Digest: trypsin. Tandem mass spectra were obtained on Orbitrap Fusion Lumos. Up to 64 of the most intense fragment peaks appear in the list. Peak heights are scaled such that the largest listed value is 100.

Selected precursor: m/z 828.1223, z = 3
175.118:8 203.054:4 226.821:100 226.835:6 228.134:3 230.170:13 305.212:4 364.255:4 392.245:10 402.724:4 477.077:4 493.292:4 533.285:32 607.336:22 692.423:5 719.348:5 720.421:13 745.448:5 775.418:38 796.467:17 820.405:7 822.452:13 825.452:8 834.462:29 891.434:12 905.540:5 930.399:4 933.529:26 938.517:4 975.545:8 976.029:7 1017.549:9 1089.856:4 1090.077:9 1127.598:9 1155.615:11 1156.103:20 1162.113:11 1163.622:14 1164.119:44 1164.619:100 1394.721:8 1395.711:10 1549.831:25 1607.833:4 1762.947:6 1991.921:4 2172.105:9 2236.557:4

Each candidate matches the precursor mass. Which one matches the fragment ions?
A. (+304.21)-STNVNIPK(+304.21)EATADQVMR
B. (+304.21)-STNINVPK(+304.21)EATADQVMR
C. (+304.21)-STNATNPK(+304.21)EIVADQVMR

Choose B, (+304.21)-STNINVPK(+304.21)EATADQVMR. For the b and y ions, the match counts are 14 for A, 16 for B and 8 for C.

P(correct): 99%
What each peak is:
ion	m/z
y1	175.118
y4	533.285
y6	719.348
y8	891.434
y11	1549.831
y11(2+)	775.418
y13	1762.947
y14(2+)	938.517
b1	392.245
b2	493.292
b3	607.336
b4	720.421
b5	834.462
b6	933.529
b9(2+)	796.467
b13(2+)	975.545
a1	364.255
a4	692.423
a6	905.540
precursor-17(3+)	822.452
tag ion	305.212